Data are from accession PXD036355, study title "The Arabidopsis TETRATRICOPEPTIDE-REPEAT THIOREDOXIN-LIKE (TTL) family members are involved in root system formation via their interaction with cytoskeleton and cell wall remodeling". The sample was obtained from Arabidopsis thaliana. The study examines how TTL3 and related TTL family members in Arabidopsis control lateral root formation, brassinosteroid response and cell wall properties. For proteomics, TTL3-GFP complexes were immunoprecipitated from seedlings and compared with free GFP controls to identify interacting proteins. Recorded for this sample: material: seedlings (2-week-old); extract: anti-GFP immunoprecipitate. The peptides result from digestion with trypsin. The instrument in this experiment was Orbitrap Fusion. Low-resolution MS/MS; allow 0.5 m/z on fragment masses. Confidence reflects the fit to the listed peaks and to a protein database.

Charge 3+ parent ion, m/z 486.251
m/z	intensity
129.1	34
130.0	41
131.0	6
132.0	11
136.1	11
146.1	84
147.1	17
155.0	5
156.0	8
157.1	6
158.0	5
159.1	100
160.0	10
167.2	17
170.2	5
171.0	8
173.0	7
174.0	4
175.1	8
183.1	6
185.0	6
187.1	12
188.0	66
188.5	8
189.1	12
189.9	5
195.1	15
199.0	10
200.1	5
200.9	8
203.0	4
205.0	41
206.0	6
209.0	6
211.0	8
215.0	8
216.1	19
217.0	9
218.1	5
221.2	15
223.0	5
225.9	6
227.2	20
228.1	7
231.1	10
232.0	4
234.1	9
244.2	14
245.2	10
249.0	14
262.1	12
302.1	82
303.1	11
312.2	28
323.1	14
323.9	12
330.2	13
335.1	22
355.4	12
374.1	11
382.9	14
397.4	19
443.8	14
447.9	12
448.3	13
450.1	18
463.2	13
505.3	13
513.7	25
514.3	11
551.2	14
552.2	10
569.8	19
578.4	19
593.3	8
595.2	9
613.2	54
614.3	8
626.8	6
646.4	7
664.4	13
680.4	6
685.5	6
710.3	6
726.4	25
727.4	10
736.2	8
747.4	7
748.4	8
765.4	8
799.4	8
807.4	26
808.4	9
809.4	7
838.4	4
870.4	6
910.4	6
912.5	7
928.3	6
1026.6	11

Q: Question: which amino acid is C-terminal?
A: Tryptophan, written W.

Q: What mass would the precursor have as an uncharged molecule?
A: The neutral mass is 1455.731 Da, from (m/z − 1.00728) × 3.

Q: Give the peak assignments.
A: 205.0: y1+, 302.1: y2+, 551.2: b4+, 664.4: b5+, 765.4: b6+, 912.5: b7+, 1026.6: b8+, 513.7: b8++, 578.4: b9++, 626.8: b10++, 187.1: y1-H2O+, 747.4: b6-H2O+, 159.1: immonium W

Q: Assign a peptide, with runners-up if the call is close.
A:
1. VKHWITFNEPW | 99%